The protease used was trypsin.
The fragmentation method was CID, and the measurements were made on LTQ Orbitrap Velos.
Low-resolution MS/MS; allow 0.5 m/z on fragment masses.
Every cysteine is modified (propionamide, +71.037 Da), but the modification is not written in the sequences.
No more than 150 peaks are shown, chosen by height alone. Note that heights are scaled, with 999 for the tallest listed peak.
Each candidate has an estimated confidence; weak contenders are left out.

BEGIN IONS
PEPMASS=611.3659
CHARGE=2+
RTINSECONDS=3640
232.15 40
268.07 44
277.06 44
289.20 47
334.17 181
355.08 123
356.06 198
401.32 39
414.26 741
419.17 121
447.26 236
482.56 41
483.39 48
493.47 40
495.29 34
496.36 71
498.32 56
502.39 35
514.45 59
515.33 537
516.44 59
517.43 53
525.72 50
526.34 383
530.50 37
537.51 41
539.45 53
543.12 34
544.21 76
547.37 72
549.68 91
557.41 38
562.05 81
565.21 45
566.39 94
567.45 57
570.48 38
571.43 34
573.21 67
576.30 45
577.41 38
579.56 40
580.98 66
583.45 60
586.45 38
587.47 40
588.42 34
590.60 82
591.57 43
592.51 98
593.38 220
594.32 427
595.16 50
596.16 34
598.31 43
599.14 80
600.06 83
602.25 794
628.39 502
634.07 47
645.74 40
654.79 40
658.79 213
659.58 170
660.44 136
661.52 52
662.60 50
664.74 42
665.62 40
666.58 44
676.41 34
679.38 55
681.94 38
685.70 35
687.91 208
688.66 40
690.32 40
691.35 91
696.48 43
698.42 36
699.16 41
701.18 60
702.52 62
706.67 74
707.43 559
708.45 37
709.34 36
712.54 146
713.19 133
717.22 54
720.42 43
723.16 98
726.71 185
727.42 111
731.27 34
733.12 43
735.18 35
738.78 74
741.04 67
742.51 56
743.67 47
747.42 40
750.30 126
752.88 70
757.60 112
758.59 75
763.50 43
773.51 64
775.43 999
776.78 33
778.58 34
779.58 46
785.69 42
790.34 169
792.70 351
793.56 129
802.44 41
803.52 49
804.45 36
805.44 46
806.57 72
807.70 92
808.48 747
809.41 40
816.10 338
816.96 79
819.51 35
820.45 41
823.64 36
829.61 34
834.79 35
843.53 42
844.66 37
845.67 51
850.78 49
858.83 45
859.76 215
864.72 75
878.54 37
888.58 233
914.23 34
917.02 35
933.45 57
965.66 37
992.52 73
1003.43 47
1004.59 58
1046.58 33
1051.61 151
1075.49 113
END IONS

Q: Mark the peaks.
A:
414.26  y4
515.33  y5 +T
628.39  y6 +L
775.43  y7 +F
888.58  y8 +L
1051.61  y9 +Y
526.34  y9++
334.17  b3 +AVY
447.26  b4 +L
594.32  b5 +F
707.43  b6 +L
808.48  b7 +T
1004.59  b9 +PV
1075.49  b10 +A
498.32  y5-NH3
419.17  a4
602.25  parent-H2O++
516.44  y5 isotope
595.16  b5 isotope
708.45  b6 isotope
809.41  b7 isotope

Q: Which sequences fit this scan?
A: AVYLFLTPVAK (prob. 99%)

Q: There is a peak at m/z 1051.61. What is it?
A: That peak, m/z 1051.61, is y9: the last 9 residues (YLFLTPVAK), charge 1+.

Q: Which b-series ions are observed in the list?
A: b3, b4, b5, b6, b7, b9 and b10.

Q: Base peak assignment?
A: m/z: 775.43 | Ion: y7 | Description: the last 7 residues (FLTPVAK), charge 1+